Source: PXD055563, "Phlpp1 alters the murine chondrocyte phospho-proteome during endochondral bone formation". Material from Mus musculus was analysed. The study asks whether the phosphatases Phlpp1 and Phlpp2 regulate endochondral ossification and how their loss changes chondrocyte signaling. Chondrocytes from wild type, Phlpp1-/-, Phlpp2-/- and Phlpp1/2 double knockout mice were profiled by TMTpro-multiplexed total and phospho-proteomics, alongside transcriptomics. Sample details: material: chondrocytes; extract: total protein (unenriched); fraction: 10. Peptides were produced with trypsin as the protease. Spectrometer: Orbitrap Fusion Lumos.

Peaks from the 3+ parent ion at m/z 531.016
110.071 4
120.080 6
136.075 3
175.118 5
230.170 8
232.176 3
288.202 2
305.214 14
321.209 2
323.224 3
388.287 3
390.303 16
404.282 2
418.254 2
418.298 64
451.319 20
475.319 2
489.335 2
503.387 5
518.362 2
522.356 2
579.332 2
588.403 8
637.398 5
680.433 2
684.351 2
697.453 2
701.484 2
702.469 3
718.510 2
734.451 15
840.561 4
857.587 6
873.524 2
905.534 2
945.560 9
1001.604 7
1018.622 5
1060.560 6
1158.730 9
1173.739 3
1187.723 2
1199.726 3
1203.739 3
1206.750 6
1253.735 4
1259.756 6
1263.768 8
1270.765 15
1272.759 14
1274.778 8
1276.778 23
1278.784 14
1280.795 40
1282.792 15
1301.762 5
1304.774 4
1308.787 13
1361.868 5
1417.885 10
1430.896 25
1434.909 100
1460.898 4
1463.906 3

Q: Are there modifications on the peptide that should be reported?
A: Yes, as follows: a TMTpro tag on the N-terminus and a TMTpro tag on K8.

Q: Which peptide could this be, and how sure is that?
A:
- [TMTpro]-ILGLRPWK[TMTpro] - very strong

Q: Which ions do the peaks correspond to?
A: b1 = 418.30, y1 = 451.32, a1 = 390.30, y3 = 734.45, cleaved tag = 305.21, b3 = 588.40, b5 = 857.59, y2 = 637.40, a2 = 503.39, b5-NH3 = 840.56, y7 = 1173.74, b4 = 701.48, y4-NH3 = 873.52

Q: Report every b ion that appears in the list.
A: b1, b3, b4 and b5.

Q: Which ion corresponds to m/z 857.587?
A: m/z 857.587 is identified as b5, representing the first 5 residues (ILGLR), charge 1+.

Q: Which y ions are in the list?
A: y1, y2, y3 and y7.

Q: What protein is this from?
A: Necdin (Ndn, P25233), residues 220 to 227.